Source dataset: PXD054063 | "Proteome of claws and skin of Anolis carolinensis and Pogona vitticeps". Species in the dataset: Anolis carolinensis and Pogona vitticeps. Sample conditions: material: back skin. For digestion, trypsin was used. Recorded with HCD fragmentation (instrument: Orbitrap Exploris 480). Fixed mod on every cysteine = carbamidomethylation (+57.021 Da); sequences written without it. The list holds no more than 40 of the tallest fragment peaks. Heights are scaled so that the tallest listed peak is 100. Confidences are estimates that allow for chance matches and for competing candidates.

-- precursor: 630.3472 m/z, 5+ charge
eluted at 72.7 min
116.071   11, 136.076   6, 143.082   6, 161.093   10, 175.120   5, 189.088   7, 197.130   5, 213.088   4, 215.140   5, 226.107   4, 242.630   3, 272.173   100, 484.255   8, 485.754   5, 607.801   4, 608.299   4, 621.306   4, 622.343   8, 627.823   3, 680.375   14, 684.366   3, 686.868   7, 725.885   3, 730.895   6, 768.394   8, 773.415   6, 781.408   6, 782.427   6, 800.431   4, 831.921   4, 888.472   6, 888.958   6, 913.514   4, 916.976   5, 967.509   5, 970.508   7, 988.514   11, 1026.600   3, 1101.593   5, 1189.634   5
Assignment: STTLRVDQSILTGESVSVIKHTDPVPDPR
Probability correct: 90%
Not ruled out: none found
Modifications: none; Molecular formula: C135H227N39O47; Precursor mass error: +13.5 ppm; Neutral mass: 3146.700 Da
Matched peaks: a2 at 161.093; y1 at 175.120; b2 at 189.088; internal PV at 197.130; internal DP at 213.088; internal TL at 215.140; y4²⁺ at 242.630; y2 at 272.173; y4 at 484.255; b9-H2O²⁺ at 485.754; y6 at 680.375; b13²⁺ at 686.868; y13²⁺ at 730.895; b7 at 773.415; y16²⁺ at 888.472; y17²⁺ at 916.976; y18²⁺ at 967.509; b9-H2O at 970.508; b9 at 988.514; b10 at 1101.593